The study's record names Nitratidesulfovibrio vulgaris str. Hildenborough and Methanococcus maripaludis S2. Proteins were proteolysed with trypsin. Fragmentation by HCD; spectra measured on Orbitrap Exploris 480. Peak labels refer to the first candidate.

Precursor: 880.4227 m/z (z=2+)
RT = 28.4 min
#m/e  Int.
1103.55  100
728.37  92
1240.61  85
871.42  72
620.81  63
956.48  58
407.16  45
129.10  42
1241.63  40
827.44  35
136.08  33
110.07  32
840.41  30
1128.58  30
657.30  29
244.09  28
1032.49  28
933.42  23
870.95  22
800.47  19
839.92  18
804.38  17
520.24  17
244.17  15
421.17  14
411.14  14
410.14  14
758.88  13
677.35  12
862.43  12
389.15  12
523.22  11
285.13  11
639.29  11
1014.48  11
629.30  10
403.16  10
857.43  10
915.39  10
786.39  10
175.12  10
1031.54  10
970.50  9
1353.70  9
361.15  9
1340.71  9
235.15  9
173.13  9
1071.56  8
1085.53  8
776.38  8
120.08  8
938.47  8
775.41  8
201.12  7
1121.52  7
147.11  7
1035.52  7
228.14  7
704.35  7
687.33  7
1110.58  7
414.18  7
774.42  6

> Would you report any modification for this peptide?
Negative.

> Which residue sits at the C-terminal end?
Arginine [R].

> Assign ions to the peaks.
H immonium (110.07), F immonium (120.08), Y immonium (136.08), y_1 (175.12), b_2 (244.09), int HF (285.13), b_3-H2O (389.15), b_3 (407.16), int HFE (414.18), b_4 (520.24), y_11^2 (620.81), a_5 (629.30), b_5-H2O (639.29), b_5 (657.30), y_12^2 (677.35), y_7 (728.37), y_13^2 (758.88), b_6 (804.38), y_8 (827.44), p-H2O^2 (871.42), b_7-H2O (915.39), b_7 (933.42), y_9-H2O (938.47), y_9 (956.48), b_8-H2O (1014.48), b_8 (1032.49), y_10-H2O (1085.53), y_10 (1103.55), y_11 (1240.61), y_12 (1353.70)

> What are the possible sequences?
ENYIHFEVPENVGGR
Reliability: 99%
Next best: none